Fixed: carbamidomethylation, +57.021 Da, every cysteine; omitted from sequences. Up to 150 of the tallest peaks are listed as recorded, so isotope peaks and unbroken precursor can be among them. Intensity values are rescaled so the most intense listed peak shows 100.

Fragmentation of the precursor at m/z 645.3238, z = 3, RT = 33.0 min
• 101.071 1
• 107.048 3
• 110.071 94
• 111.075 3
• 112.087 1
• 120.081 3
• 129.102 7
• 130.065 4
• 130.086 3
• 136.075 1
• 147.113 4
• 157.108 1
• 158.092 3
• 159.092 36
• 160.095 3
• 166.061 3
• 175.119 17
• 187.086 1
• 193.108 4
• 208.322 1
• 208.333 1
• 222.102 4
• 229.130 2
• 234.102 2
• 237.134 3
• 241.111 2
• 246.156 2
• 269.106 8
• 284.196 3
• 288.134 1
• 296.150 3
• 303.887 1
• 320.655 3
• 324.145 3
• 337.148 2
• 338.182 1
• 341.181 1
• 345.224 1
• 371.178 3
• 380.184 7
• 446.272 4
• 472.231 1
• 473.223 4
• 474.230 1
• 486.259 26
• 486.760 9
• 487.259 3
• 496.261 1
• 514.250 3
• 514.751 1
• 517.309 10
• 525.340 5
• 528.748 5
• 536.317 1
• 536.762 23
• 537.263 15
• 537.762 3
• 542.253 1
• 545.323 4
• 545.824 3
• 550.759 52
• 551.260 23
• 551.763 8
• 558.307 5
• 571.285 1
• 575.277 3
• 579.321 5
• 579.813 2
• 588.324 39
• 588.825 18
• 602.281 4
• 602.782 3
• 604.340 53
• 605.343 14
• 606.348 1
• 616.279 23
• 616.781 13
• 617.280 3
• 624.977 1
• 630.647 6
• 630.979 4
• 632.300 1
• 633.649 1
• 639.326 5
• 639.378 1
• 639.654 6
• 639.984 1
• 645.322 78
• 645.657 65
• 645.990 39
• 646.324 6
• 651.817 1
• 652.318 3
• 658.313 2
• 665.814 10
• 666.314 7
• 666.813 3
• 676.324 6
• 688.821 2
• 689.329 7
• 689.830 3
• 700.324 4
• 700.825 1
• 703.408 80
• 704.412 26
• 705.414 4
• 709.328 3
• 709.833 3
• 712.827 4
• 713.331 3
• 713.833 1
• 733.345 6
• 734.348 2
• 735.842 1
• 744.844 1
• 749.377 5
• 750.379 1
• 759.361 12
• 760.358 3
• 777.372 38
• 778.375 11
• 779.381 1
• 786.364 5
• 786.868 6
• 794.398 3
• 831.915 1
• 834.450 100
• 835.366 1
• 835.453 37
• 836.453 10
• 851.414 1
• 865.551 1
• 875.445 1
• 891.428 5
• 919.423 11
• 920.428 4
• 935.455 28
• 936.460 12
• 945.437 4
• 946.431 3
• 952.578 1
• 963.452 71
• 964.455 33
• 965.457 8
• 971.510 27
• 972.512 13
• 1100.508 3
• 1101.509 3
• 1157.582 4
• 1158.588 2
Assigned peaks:
y1 +R: 175.119
y2 +A: 246.156
y3 +V: 345.224
y4 +T: 446.272
y5 +A: 517.309
y6 +S: 604.340
y7 +V: 703.408
y8 +M: 834.450
y9 +H: 971.510
y9++: 486.259
y10 +W: 1157.582
y15++: 831.915
b5: 575.277
b6 +T: 676.324
b7 +T: 777.372
b8 +W: 963.452
b9 +H: 1100.508
b9++: 550.759
b10++ +M: 616.279
b11++ +V: 665.814
b12++ +S: 709.328
b13++ +A: 744.844
y1-H2O: 157.108
y1-NH3: 158.092
y2-NH3: 229.130
b6-H2O: 658.313
b7-H2O: 759.361
b7-H2O++: 380.184
b8-H2O: 945.437
b8-H2O++: 473.223
b12-H2O++: 700.324
b13-H2O++: 735.842
b14-H2O++: 786.364
a7: 749.377
a8: 935.455
precursor+++: 645.322
int HM-CO: 241.111
int HM: 269.106
int TW: 288.134
int WH-CO: 296.150
int WH: 324.145
H immonium: 110.071
R-NH3 immonium: 112.087
W immonium: 159.092
H immonium iso1: 111.075
W immonium iso1: 160.095
y9++ iso1: 486.760
y9++ iso2: 487.259
b9++ iso1: 551.260
b9++ iso2: 551.763
y6 iso1: 605.343
y6 iso2: 606.348
b10++ iso1: 616.781
b10++ iso2: 617.280
precursor+++ iso1: 645.657
precursor+++ iso2: 645.990
precursor+++ iso3: 646.324
b11++ iso1: 666.314
b11++ iso2: 666.813
b12-H2O++ iso1: 700.825
y7 iso1: 704.412
y7 iso2: 705.414
b12++ iso1: 709.833
a7 iso1: 750.379
b7-H2O iso1: 760.358
b7 iso1: 778.375
b7 iso2: 779.381
b14-H2O++ iso1: 786.868
y8 iso1: 835.453
y8 iso2: 836.453
a8 iso1: 936.460
b8 iso1: 964.455
b8 iso2: 965.457
y9 iso1: 972.512
b9 iso1: 1101.509
y10 iso1: 1158.588
Rank 1: RDTTTTTWHMVSATVAR, probability 99%
PTMs: none
Elemental formula: C81H132N26O27S
Precursor error: +1.0 ppm
Share of listed intensity explained: 80%
Cleavages seen: 13 of 16
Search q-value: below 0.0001
From protein: Titin (TTN, Q8WZ42)
Taxon: Homo sapiens
Measured neutral mass: 1932.950 Da
Order taken from the database: R1-D2

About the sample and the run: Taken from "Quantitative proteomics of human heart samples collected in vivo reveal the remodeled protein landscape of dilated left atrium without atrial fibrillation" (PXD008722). Sample origin: Homo sapiens. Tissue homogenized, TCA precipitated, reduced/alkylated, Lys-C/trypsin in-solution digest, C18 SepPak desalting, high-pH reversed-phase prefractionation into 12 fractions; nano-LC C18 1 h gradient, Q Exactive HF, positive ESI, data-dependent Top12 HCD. Recorded for this sample: material: right atrium biopsy; clinical group: mitral valve regurgitation; fraction: 5. Digestion was done with trypsin. Acquired with HCD fragmentation.